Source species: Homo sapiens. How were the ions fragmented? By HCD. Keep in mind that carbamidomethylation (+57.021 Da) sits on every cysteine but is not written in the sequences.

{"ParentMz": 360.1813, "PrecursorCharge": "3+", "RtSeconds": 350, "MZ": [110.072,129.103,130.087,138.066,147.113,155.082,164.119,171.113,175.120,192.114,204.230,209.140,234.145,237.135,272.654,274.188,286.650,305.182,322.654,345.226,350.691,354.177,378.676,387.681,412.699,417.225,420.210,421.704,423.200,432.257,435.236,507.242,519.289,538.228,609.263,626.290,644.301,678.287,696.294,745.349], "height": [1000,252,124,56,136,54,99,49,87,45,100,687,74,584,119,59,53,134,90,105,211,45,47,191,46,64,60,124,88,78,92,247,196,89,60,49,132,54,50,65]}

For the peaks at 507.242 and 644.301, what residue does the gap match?
The two peaks differ by 137.059; this matches histidine (H), residue mass 137.059.

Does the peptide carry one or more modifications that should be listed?
No, nothing to report.

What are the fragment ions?
110.072 is Imm-H | 129.103 is y1-H2O | 130.087 is y1-NH3 | 147.113 is y1 | 209.140 is a2 | 234.145 is y2 | 237.135 is b2 | 286.650 is b5(2+) | 305.182 is y3 | 322.654 is y6(2+) | 354.177 is precursor-H2O(3+) | 378.676 is b7-H2O(2+) | 387.681 is b7(2+) | 412.699 is y8-H2O(2+) | 417.225 is b4-H2O | 420.210 is y4 | 421.704 is y8(2+) | 423.200 is b8(2+) | 435.236 is b4 | 507.242 is y5 | 538.228 is int PTHSD | 609.263 is int PTHSDA | 626.290 is y6-H2O | 644.301 is y6 | 745.349 is y7

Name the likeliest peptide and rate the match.
  HVPTHSDASK, 99%

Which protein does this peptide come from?
PDZ and LIM domain protein 5 (PDLIM5, Q96HC4), residues 252 to 261.